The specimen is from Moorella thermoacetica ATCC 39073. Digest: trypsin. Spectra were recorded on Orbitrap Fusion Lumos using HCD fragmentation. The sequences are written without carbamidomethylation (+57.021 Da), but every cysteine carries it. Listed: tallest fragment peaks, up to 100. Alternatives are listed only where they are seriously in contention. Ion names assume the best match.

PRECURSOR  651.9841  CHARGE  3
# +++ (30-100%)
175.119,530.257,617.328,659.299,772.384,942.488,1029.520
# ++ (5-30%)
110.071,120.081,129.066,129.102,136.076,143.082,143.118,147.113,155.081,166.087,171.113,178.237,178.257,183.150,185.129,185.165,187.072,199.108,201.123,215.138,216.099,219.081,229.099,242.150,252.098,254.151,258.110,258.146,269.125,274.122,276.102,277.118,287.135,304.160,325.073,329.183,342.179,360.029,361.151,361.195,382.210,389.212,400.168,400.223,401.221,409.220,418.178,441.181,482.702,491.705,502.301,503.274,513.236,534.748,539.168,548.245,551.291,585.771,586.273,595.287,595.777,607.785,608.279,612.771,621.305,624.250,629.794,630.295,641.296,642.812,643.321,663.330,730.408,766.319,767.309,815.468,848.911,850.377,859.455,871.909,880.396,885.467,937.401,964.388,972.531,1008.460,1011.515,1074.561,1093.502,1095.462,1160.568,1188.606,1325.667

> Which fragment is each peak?
y1 = 175.119, y3 = 389.212, y4 = 502.301, y5 = 617.328, y6 = 730.408, y7 = 859.455, y8 = 972.531, y10 = 1188.606, y11 = 1325.667, y11 2+ = 663.330, y14 2+ = 848.911, b2 = 129.066, b3 = 258.110, b7 = 766.319, b8 2+ = 441.181, b9 2+ = 491.705, b10 2+ = 548.245, b11 2+ = 612.771, b9-H2O = 964.388, b9-H2O 2+ = 482.702, immonium H = 110.071, immonium Y = 136.076

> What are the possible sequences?
AGEYAHHDTLELDLVDR (near certain, 99%)